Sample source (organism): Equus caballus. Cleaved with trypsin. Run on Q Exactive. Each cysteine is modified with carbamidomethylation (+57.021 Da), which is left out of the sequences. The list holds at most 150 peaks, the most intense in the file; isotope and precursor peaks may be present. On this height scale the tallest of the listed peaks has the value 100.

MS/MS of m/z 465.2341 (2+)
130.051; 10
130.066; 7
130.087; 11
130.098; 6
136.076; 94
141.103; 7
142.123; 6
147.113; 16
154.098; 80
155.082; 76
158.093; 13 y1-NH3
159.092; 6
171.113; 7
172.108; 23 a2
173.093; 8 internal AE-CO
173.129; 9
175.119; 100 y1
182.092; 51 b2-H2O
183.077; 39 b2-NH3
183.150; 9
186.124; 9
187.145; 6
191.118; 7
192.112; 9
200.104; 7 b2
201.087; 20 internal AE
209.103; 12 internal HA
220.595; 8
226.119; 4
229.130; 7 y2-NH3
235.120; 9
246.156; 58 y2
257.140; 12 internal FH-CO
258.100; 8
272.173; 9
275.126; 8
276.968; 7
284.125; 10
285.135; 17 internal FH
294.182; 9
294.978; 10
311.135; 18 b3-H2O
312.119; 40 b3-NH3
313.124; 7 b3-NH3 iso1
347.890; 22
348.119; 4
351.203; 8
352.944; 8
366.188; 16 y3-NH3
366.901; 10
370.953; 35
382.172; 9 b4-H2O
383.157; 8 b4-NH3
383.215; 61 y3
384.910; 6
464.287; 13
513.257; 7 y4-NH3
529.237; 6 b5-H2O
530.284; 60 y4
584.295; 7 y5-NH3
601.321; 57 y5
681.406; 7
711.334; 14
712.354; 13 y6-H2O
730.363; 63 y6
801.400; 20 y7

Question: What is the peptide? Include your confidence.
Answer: QAEAFHAR
Reliability: almost certain

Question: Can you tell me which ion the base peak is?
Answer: That peak, m/z 175.119, is y1: the last residue (R), charge 1+.

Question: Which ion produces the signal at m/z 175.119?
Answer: m/z 175.119 = y1; the last residue (R), charge 1+.